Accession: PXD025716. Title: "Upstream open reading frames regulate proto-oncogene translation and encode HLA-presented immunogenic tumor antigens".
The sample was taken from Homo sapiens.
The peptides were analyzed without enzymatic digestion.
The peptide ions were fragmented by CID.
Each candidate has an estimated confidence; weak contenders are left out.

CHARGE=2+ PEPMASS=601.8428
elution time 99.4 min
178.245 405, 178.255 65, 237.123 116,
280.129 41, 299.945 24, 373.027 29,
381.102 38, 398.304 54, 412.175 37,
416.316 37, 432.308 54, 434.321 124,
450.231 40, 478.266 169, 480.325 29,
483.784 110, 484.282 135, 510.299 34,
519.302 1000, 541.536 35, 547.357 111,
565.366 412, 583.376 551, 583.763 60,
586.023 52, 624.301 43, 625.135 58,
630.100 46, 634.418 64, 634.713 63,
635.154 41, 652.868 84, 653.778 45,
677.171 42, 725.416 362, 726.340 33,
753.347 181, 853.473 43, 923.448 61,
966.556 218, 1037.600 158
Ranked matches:
1) QELILQQIAF, uncertain
2) QELLLQQIAF, uncertain
Neutral mass: 1201.671 Da
Ion assignments for the leading candidate: {"y(2)": 237.123, "y(4)": 478.266, "b(4)": 484.282, "b(6)": 725.416, "b(7)": 853.473, "b(8)": 966.556, "b(9)": 1037.600}
Looks chimeric with: VYVDFEGINF (2+, m/z 601.79): y(2) 280.129, y(4) 450.231, b(5) 624.301, y(6) 726.340, b(6) 753.347, b(8) 923.448